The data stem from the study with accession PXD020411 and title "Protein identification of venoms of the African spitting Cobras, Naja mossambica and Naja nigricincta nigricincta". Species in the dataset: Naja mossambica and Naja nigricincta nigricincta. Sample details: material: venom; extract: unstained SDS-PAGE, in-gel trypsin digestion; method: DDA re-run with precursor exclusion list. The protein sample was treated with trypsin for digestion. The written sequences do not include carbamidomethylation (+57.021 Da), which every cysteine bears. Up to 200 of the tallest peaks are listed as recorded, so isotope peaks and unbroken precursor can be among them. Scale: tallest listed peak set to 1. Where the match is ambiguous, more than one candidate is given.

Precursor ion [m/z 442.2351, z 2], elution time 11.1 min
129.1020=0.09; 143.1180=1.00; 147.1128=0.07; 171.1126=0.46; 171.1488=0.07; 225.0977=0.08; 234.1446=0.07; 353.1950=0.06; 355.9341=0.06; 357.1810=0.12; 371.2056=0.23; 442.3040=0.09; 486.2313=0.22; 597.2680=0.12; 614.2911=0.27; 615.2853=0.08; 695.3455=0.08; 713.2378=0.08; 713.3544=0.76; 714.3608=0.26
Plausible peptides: {"AVVQDHSK": 0.99}
Modified residues: none
Calculated monoisotopic mass: 882.4559 Da
Precursor mass error: -0.3 ppm
From protein: Snake venom metalloproteinase-disintegrin-like mocarhagin (Q10749)
Measured neutral mass: 882.456 Da
Termini: one end was not made by the enzyme
Order not fixed by the main ion series: A1-V2
Annotation:
143.1180: a2
713.3544: y6
171.1126: b2
614.2911: y5
714.3608: y6 iso1
371.2056: y3
486.2313: y4
597.2680: y5-NH3
357.1810: y6++
129.1020: y1-H2O
695.3455: y6-H2O
225.0977: internal HS
234.1446: y2
147.1128: y1
353.1950: y3-H2O